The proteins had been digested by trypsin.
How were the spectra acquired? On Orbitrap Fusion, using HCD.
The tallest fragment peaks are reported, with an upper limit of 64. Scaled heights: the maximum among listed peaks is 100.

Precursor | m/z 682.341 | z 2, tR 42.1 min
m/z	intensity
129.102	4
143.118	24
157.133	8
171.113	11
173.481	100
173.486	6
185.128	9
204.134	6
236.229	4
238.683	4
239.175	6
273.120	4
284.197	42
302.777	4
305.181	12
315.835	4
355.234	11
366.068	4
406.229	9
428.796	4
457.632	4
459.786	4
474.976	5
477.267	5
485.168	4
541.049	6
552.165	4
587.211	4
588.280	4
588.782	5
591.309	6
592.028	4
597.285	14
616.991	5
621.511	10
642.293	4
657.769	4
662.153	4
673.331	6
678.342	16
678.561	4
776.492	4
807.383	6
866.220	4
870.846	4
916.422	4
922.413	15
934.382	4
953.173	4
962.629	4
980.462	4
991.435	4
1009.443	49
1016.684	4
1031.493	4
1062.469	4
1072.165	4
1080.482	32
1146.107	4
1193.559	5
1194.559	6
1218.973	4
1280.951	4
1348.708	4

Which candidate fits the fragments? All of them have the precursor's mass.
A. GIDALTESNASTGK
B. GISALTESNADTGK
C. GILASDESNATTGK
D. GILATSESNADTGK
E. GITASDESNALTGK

C; GILASDESNATTGK. Looking at matched b and y ions, we get 5 for A, 6 for B, 15 for C, 9 for D and 5 for E.

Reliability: 99%
Explained peaks: y2 = 204.134; y3 = 305.181; y4 = 406.229; y5 = 477.267; y6 = 591.309; y7 = 678.342; y8 = 807.383; y9 = 922.413; y10 = 1009.443; y11 = 1080.482; y12 = 1193.559; y12 2+ = 597.285; b2 = 171.113; b3 = 284.197; b4 = 355.234; y1-H2O = 129.102; y10-H2O = 991.435; y11-H2O = 1062.469; y12-H2O 2+ = 588.280; a2 = 143.118; precursor-H2O 2+ = 673.331; LA-CO internal = 157.133; LA internal = 185.128; SNA internal = 273.120; y12-H2O 2+ iso1 = 588.782; y12 iso1 = 1194.559